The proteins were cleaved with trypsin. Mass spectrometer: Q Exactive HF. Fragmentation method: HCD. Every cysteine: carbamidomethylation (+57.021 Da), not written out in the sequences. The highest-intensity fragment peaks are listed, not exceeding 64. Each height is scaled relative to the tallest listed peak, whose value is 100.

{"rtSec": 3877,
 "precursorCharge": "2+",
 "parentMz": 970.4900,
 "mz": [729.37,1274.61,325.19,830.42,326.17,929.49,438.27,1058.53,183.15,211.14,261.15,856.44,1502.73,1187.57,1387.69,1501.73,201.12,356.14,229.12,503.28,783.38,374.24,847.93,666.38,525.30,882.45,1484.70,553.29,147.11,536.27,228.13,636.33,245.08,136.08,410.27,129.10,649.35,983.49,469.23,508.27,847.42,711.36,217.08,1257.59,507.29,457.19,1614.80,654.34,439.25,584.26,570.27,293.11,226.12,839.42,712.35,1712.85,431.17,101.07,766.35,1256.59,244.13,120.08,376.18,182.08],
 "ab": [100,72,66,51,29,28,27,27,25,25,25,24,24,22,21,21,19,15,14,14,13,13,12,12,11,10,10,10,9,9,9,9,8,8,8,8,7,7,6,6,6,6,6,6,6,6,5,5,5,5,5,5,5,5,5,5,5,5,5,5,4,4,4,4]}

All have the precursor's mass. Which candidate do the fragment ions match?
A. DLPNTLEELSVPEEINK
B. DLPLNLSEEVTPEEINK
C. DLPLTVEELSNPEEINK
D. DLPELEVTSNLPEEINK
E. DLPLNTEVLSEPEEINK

Choose B, DLPLNLSEEVTPEEINK. How many b and y ions does each candidate match? 11 for A, 20 for B, 11 for C, 9 for D and 17 for E.

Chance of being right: 99%
Fragment annotation: y1-H2O (129.10), y1 (147.11), int. LP-CO (183.15), a2 (201.12), int. LP (211.14), int. SE (217.08), int. LN (228.13), b2 (229.12), y2-NH3 (244.13), y2 (261.15), int. PLN (325.19), b3 (326.17), int. PEE (356.14), y3 (374.24), int. LPLN (438.27), b4 (439.25), int. TPEE (457.19), int. PEEI (469.23), y4 (503.28), a5 (525.30), b5-NH3 (536.27), b5 (553.29), b6-NH3 (649.35), int. PLNLSE (654.34), b6 (666.38), y6-H2O (711.36), y6-NH3 (712.35), y6 (729.37), y7 (830.42), y15-NH3++ (847.93), y15++ (856.44), b8 (882.45), y8 (929.49), y9 (1058.53), y10 (1187.57), y11-H2O (1256.59), y11-H2O iso1 (1257.59), y11 (1274.61), y12 (1387.69), y13-NH3 (1484.70), y13 (1501.73), y13 iso1 (1502.73), y14 (1614.80)